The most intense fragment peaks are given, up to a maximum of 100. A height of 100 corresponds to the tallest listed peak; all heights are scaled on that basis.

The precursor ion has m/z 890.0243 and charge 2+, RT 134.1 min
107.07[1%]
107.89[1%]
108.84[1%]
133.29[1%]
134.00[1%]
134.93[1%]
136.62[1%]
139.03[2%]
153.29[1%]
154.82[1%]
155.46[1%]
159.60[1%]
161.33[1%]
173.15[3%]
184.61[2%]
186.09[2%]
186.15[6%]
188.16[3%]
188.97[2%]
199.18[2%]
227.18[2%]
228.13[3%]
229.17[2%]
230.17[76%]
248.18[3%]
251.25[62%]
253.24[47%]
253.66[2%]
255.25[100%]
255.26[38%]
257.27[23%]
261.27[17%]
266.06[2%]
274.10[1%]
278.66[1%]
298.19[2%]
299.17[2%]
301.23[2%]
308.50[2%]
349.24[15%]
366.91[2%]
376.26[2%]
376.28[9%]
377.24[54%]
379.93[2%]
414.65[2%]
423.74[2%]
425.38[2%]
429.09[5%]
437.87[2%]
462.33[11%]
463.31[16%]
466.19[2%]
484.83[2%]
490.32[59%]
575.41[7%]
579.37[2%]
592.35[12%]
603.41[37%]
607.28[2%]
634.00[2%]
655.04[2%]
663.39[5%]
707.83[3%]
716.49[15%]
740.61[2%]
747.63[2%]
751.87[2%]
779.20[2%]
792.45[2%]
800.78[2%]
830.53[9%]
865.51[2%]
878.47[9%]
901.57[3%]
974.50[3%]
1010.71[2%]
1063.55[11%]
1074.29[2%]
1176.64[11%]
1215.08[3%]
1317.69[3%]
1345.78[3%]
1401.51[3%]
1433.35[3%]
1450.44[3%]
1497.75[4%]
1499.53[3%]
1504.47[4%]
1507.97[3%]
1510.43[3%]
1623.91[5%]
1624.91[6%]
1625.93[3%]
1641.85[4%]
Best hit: (tmt)-FLILNASQAESK(tmt)
Confidence in the match: 99%
Other candidates: nothing close
Theoretical neutral mass: 1778.0344 Da
Precursor mass error: -0.2 ppm
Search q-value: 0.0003
Protein: Tyrosine 3-monooxygenase/tryptophan 5-monooxygenase activation protein beta (A0A3Q2DUI8)
Position in protein: 104-115
Stretches of unproven order: S7-Q8
Peaks accounted for:
230.17 tag ion
299.17 int. LNA
349.24 a1
376.28 y1
377.24 b1
462.33 a2
463.31 y2
490.32 b2
575.41 a3
592.35 y3
603.41 b3
663.39 y4
716.49 b4
830.53 b5
878.47 y6
901.57 b6
1063.55 y8
1176.64 y9

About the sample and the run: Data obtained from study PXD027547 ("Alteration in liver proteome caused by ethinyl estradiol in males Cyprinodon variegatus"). Origin (species): Cyprinodon variegatus. Conditions of this sample: run type: fraction series; material: liver; sex: male; TMT mix: 5 ethinyl estradiol 100 ng/L pools and 5 solvent control (DMSO) pools; time: 7 days exposure. The enzyme used for digestion was trypsin. MS used: LTQ Orbitrap Elite.